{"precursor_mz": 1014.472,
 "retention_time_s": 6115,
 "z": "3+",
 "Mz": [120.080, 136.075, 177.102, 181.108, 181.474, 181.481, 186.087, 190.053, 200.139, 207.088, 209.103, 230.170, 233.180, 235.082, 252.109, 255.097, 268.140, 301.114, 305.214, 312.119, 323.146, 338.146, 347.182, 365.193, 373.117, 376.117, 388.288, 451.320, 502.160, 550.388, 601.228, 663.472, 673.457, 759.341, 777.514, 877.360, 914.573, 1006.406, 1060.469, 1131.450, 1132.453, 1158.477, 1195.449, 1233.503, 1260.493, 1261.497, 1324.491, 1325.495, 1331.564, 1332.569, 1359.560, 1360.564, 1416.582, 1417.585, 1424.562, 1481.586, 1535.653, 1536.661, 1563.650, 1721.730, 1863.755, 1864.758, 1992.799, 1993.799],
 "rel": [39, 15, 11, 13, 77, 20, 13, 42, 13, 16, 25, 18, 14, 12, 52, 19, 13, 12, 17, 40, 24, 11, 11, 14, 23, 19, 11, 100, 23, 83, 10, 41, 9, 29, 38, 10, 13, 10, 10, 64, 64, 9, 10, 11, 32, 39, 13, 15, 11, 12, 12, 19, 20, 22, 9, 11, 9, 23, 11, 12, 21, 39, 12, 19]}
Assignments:
- y1 +K(tmtpro), 451.320
- y2 +V, 550.388
- y3 +I, 663.472
- y4 +N, 777.514
- y5 +H, 914.573
- b1 +(ac)-M(ox), 190.053
- b3 +EG, 376.117
- b9, 1195.449
- b10 +E, 1324.491
- b2-CH4SO, 255.097
- b3-CH4SO, 312.119
- b6-CH4SO, 759.341
- b9-CH4SO, 1131.450
- b10-CH4SO, 1260.493
- b11-CH4SO, 1359.560
- b12-CH4SO, 1416.582
- b13-CH4SO, 1563.650
- b16-CH4SO, 1863.755
- b17-CH4SO, 1992.799
- int(NAD), 301.114
- int(AHN), 323.146
- int(EAH), 338.146
- int(HNI), 365.193
- int(PC(cam)D), 373.117
- int(PC(cam)DE), 502.160
- int(PC(cam)DEV), 601.228
- immonium F, 120.080
- immonium Y, 136.075
- intact tag, 305.214
- b9-CH4SO isotope, 1132.453
- b10-CH4SO isotope, 1261.497
- b10 isotope, 1325.495
- b11-CH4SO isotope, 1360.564
- b12-CH4SO isotope, 1417.585
- b16-CH4SO isotope, 1864.758
- b17-CH4SO isotope, 1993.799
Top hit: (ac)-M(ox)EGYQRPC(cam)DEVGFNADEAHNIVK(tmtpro) (prob. 0.90)
Mods: acetylation on the N-terminus, oxidation on M1, carbamidomethylation on C8 and a TMTpro tag on K23
Calculated monoisotopic mass: 3040.3980 Da
Explained intensity: 69%
Bonds covered: 9 of 22
Observed mass: 3040.394 Da
Order not shown by the fragments: E2-G3, Y4-D9, V11-A18

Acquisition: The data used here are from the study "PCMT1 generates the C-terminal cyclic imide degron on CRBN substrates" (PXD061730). The study's record names Homo sapiens and Mus musculus. The enzyme used for digestion was trypsin. Which instrument and fragmentation? Orbitrap Eclipse and HCD.